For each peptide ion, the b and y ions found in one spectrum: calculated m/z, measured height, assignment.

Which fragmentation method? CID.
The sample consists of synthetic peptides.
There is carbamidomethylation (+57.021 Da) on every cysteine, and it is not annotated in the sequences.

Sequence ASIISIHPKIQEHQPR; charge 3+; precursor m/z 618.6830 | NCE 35
[269.148,1.0] "y4^2"
[272.160,5.0] "b3"
[385.245,2.0] "b4"
[400.230,2.0] "y3"
[454.241,6.0] "y7^2"
[472.277,2.0] "b5"
[518.288,3.0] "y8^2"
[530.829,1.0] "b10^2"
[537.289,5.0] "y4"
[566.815,33.0] "y9^2"
[585.361,2.0] "b6"
[594.859,14.0] "b11^2"
[635.344,26.0] "y10^2"
[666.332,3.0] "y5"
[691.886,21.0] "y11^2"
[722.420,6.0] "b7"
[727.909,3.0] "b13^2"
[735.402,100.0] "y12^2"
[791.944,79.0] "y13^2"
[794.390,4.0] "y6"
[840.465,13.0] "b15^2"
[848.486,19.0] "y14^2"
[892.002,2.0] "y15^2"
[907.474,2.0] "y7"
[1035.569,2.0] "y8"
[1132.622,3.0] "y9"

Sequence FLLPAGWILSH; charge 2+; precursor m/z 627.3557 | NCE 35
[243.109,1.0] "y2"
[261.160,28.0] "b2"
[356.193,2.0] "y3"
[374.244,18.0] "b3"
[440.737,15.0] "y8^2"
[469.277,3.0] "y4"
[497.279,24.0] "y9^2"
[542.334,2.0] "b5"
[553.821,2.0] "y10^2"
[599.355,3.0] "b6"
[655.356,2.0] "y5"
[712.378,4.0] "y6"
[783.415,3.0] "y7"
[785.434,2.0] "b7"
[880.468,100.0] "y8"
[898.519,2.0] "b8"
[993.552,16.0] "y9"
[1011.603,2.0] "b9"

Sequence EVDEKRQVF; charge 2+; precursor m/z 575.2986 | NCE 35
[166.086,2.4] "y1"
[229.118,4.8] "b2"
[265.155,3.6] "y2"
[339.208,13.3] "y5^2"
[344.145,3.6] "b3"
[379.196,16.9] "b6^2"
[393.213,2.4] "y3"
[403.730,63.9] "y6^2"
[443.225,10.8] "b7^2"
[461.243,66.3] "y7^2"
[473.188,6.0] "b4"
[492.759,100.0] "b8^2"
[510.777,53.0] "y8^2"
[549.314,38.5] "y4"
[677.409,44.6] "y5"
[757.384,18.1] "b6"
[806.452,25.3] "y6"
[885.442,6.0] "b7"
[921.479,31.3] "y7"
[984.511,4.8] "b8"

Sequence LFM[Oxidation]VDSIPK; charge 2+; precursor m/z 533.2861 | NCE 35
[244.166,28.0] "y2"
[261.160,18.0] "b2"
[357.250,3.0] "y3"
[403.210,16.0] "y7^2"
[408.195,11.0] "b3"
[444.282,10.0] "y4"
[476.744,32.0] "y8^2"
[507.264,5.0] "b4"
[559.309,16.0] "y5"
[622.291,6.0] "b5"
[658.377,33.0] "y6"
[709.323,3.0] "b6"
[805.412,100.0] "y7"
[822.407,18.0] "b7"
[919.459,2.0] "b8"
[952.481,5.0] "y8"

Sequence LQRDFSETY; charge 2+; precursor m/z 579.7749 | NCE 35
[182.081,14.1] "y1"
[242.150,6.1] "b2"
[283.129,60.6] "y2"
[374.193,1.0] "b6^2"
[398.251,10.1] "b3"
[412.171,2.0] "y3"
[438.714,6.1] "b7^2"
[489.238,73.7] "b8^2"
[499.203,7.1] "y4"
[513.278,8.1] "b4"
[523.233,2.0] "y8^2"
[646.272,3.0] "y5"
[660.346,25.2] "b5"
[747.378,19.2] "b6"
[761.299,4.0] "y6"
[876.421,100.0] "b7"
[917.400,14.1] "y7"
[977.469,34.4] "b8"
[1045.458,1.0] "y8"

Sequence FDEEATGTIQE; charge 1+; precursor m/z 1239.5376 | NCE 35
[490.251,2.4] "y4"
[521.188,4.8] "b4"
[547.272,9.5] "y5"
[592.225,7.1] "b5"
[648.320,40.5] "y6"
[693.273,11.9] "b6"
[719.357,23.8] "y7"
[750.294,7.1] "b7"
[848.400,4.8] "y8"
[851.342,40.5] "b8"
[964.426,100.0] "b9"
[977.442,7.1] "y9"
[1092.484,92.9] "b10"

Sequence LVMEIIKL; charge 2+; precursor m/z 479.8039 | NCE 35
[213.160,32.0] "b2"
[260.197,18.0] "y2"
[344.200,4.0] "b3"
[373.281,24.0] "y3"
[414.257,44.0] "b7^2"
[423.262,23.0] "y7^2"
[473.243,3.0] "b4"
[486.365,5.0] "y4"
[586.327,15.0] "b5"
[615.408,16.0] "y5"
[699.411,55.0] "b6"
[746.448,100.0] "y6"
[827.506,37.0] "b7"
[845.516,6.0] "y7"

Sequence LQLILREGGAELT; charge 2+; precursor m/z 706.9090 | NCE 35
[233.150,3.0] "y2"
[242.150,9.0] "b2"
[355.234,11.0] "b3"
[362.192,2.0] "y3"
[468.318,9.0] "b4"
[490.251,2.0] "y5"
[526.317,4.0] "b10^2"
[529.796,2.0] "y10^2"
[547.272,4.0] "y6"
[581.402,12.0] "b5"
[586.338,2.0] "y11^2"
[590.838,91.0] "b11^2"
[647.380,100.0] "b12^2"
[650.367,3.0] "y12^2"
[676.315,10.0] "y7"
[737.503,12.0] "b6"
[832.416,17.0] "y8"
[866.546,10.0] "b7"
[923.567,9.0] "b8"
[945.500,20.0] "y9"
[980.589,6.0] "b9"
[1051.626,19.0] "b10"
[1058.584,12.0] "y10"
[1171.668,17.0] "y11"
[1180.668,21.0] "b11"

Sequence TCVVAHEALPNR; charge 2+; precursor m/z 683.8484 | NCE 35
[262.086,16.0] "b2"
[289.162,2.0] "y2"
[350.193,2.0] "y6^2"
[361.154,25.0] "b3"
[386.215,66.0] "y3"
[399.184,1.0] "b7^2"
[418.722,8.0] "y7^2"
[454.241,7.0] "y8^2"
[460.222,10.0] "b4"
[491.245,3.0] "b9^2"
[499.299,26.0] "y4"
[503.775,16.0] "y9^2"
[531.260,8.0] "b5"
[553.309,34.0] "y10^2"
[570.336,46.0] "y5"
[596.793,3.0] "b11^2"
[633.325,11.0] "y11^2"
[668.318,17.0] "b6"
[699.378,50.0] "y6"
[797.361,33.0] "b7"
[836.437,100.0] "y7"
[868.398,34.0] "b8"
[907.474,95.0] "y8"
[981.482,73.0] "b9"
[1006.543,53.0] "y9"
[1078.535,2.0] "b10"
[1105.611,21.0] "y10"
[1192.578,9.0] "b11"